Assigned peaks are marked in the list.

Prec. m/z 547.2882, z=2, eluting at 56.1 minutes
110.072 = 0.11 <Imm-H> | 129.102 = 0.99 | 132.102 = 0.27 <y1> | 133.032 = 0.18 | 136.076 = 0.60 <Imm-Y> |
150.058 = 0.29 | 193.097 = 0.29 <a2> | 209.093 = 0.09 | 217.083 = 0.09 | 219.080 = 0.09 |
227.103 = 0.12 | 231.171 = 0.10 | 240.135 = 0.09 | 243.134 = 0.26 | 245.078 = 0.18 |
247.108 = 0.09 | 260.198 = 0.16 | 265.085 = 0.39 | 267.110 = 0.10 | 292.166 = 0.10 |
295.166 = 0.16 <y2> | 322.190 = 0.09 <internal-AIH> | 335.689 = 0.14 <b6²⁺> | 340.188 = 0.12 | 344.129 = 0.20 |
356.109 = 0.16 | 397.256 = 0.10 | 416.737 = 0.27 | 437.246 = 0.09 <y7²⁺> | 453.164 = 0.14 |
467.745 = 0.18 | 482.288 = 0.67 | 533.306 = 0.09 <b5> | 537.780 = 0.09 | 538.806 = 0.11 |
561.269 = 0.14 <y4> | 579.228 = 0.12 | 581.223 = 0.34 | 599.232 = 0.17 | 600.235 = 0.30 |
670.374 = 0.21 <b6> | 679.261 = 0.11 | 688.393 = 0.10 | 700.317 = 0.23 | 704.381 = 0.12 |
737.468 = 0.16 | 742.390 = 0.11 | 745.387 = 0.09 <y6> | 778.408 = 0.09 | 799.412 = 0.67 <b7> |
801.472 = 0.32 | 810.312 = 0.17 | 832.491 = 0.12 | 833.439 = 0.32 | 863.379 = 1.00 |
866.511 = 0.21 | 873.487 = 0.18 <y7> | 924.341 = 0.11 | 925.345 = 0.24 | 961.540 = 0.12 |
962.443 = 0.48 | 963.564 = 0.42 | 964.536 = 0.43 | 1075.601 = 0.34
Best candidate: GYKAIHEYL
Probability: 0.99
Close rivals: none found
Elemental formula: C52H76N12O14
Monoisotopic mass: 1092.5604 Da
Bonds covered: 6 of 8
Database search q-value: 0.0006
Species: Homo sapiens
Observed mass: 1092.562 Da
Residues the ladder does not order: G1-Y2, A4-I5
Likely co-fragmented peptide: KYLKAVEEL, charge 2, m/z 546.82; its peaks: b2 at 292.166, y6 at 688.393, y7 at 801.472, b7 at 832.491, b8 at 961.540, y8 at 964.536

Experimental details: Species: Homo sapiens. Recorded for this sample: material: primary tumor tissue (large intestine); clinical group: colorectal adenocarcinoma; extract: HLA class I peptides (W6/32 immunoprecipitation). Enzyme field: none; sample not digested. The measurements were made on Orbitrap Ascend.